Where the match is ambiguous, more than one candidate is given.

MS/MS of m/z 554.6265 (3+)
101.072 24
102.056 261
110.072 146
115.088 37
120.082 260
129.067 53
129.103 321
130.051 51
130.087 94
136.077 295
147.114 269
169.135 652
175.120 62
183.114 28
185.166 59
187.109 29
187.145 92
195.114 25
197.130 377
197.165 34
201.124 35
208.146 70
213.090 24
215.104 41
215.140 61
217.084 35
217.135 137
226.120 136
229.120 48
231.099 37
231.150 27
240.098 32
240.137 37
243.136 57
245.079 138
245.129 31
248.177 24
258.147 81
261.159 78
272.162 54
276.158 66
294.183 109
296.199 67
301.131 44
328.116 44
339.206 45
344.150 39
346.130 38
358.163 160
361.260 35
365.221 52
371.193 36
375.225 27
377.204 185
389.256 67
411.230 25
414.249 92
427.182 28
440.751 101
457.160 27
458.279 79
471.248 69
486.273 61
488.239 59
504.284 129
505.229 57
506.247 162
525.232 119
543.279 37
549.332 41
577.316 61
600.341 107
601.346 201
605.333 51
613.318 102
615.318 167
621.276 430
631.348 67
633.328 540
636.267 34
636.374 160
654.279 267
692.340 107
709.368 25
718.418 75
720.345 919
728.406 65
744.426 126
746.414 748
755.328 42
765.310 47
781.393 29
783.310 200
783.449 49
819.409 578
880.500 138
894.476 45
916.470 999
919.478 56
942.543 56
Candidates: {"KFLDELPVVDETEK": "99%"}
Modifications: none
Elemental formula: C75H120N16O26
Error: +1.0 ppm
Intensity explained: 67%
From protein: Uncharacterized protein YddK (yddK, P96648)
Taxon: Bacillus subtilis
Measured neutral mass: 1660.858 Da
Assigned peaks:
y8	916.470
y6	720.345
b6	746.414
internal-PV-CO	169.135
y7	819.409
b5	633.328
y5	621.276
internal-PV	197.130
y1-H2O	129.103
y1	147.114
immonium E	102.056
immonium F	120.082
y3	377.204
b5-H2O	615.318
y4	506.247
internal-LDE	358.163
internal-DE	245.079
b4	504.284
y1-NH3	130.087
y2-H2O	258.147
internal-FL	261.159
a6	718.418
internal-LDEL	471.248
b3	389.256
internal-PVV	296.199
y2	276.158
b6-H2O	728.406
b4-H2O	486.273
internal-EL-CO	215.140
y4-H2O	488.239
internal-EL	243.136
internal-FLDE	505.229
b8	942.543
a5	605.333
internal-LD	229.120
internal-VD	215.104
internal-VDE	344.150
internal-ET	231.099
internal-DE-CO	217.084
internal-LD-CO	201.124
a3	361.260
internal-VD-CO	187.109
a2	248.177
internal-ET-H2O	213.090

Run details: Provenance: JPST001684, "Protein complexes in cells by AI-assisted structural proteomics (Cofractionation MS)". The sample derives from Bacillus subtilis subsp. subtilis str. 168. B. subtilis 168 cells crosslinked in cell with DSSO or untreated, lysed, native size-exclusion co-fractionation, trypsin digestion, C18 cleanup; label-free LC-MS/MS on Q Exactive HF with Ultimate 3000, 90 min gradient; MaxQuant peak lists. Experimental condition: strain: 168. Cleaved with trypsin.